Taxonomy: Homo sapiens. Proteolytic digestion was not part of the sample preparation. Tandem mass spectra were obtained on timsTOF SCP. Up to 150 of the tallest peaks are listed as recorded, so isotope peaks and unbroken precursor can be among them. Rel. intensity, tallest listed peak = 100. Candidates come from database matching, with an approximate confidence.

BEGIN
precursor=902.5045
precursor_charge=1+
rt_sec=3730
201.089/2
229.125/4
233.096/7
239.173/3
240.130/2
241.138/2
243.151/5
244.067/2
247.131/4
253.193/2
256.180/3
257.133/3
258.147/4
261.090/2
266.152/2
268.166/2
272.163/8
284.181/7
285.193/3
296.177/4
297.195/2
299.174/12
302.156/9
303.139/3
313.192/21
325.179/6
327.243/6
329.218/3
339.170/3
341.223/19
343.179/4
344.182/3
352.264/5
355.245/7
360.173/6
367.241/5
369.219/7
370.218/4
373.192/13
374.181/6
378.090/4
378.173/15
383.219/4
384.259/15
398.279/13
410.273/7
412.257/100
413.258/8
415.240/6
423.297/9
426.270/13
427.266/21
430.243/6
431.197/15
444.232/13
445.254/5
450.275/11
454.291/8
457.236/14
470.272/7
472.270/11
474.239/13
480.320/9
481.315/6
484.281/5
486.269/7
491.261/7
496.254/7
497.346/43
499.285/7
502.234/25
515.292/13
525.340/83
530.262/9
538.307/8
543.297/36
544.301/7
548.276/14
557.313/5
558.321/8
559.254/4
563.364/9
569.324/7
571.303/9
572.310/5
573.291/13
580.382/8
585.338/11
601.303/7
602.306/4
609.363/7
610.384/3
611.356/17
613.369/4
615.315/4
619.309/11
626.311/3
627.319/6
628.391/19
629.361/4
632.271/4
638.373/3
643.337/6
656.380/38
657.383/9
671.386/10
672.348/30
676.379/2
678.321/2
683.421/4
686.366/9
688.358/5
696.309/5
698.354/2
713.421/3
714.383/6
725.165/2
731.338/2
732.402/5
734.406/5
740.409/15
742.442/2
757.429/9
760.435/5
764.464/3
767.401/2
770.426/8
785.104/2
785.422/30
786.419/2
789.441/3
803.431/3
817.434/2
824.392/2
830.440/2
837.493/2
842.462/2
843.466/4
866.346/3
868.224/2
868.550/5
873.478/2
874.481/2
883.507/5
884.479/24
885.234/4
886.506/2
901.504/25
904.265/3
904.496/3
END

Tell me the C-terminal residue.
Valine, V.

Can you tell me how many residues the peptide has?
It contains 9 residues.

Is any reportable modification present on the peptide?
The answer is no.

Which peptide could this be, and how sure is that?
VAIAGLMEV
Confidence: 98%

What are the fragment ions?
y2+ (247.13), y3+ (378.17), y4+ (491.26), y5+ (548.28), y6+ (619.31), y7+ (732.40), y8+ (803.43), b4+ (355.25), b5+ (412.26), b6+ (525.34), b7+ (656.38), b8+ (785.42), y5-H2O+ (530.26), y6-H2O+ (601.30), y7-H2O+ (714.38), b7-H2O+ (638.37), b8-H2O+ (767.40), a4+ (327.24), a5+ (384.26), a6+ (497.35), a7+ (628.39), a8+ (757.43), parent-H2O+ (884.48), internal GLM (302.16), internal AIAG (313.19), internal AGLM (373.19), internal LME (374.18), internal GLME (431.20), b5+ isotope (413.26), y6-H2O+ isotope (602.31), b7+ isotope (657.38), b8+ isotope (786.42)

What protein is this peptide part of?
Helicase MOV-10 (MOV10, Q9HCE1), residues 657 to 665.

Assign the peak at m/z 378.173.
The identity of the m/z 378.173 peak is y3+: the last 3 residues (MEV), charge 1+.

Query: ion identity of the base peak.
m/z: 412.257 | Ion: b5+ | Description: the first 5 residues (VAIAG), charge 1+